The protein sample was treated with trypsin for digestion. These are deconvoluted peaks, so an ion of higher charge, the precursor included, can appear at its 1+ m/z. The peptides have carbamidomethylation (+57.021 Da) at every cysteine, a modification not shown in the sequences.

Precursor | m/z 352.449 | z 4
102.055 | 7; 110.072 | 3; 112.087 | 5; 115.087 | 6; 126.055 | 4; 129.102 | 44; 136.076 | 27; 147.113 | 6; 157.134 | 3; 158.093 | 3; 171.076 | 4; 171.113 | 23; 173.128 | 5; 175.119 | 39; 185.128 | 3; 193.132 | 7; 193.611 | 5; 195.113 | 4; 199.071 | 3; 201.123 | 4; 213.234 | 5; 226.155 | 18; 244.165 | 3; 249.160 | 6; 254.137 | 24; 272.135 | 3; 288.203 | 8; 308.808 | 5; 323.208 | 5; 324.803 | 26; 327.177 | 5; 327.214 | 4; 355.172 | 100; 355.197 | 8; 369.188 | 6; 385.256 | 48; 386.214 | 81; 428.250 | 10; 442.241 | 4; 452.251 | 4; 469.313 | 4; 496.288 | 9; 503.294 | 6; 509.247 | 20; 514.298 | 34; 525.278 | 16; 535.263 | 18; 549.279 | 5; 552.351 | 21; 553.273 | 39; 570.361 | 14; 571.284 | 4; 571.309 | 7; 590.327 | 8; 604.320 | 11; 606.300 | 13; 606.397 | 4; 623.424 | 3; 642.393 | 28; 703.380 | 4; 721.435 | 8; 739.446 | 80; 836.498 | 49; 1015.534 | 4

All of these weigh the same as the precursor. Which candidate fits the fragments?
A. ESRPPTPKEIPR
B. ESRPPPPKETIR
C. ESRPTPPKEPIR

C, ESRPTPPKEPIR. Tally of matched b and y ions: 6 for A, 2 for B and 9 for C.

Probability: 99%
Annotation:
* 175.12 = y1
* 288.20 = y2
* 385.26 = y3
* 193.13 = y3^2
* 514.30 = y4
* 642.39 = y5
* 739.45 = y6
* 836.50 = y7
* 571.28 = b5
* 158.09 = y1-NH3
* 496.29 = y4-H2O
* 721.44 = y6-H2O
* 199.07 = b2-H2O
* 355.17 = b3-H2O
* 553.27 = b5-H2O
* 102.06 = a1
* 195.11 = int. PP
* 226.16 = int. PK
* 323.21 = int. PPK
* 355.20 = int. PKE
* 442.24 = int. SRPT
* 452.25 = int. PPKE
* 112.09 = Imm-R-NH3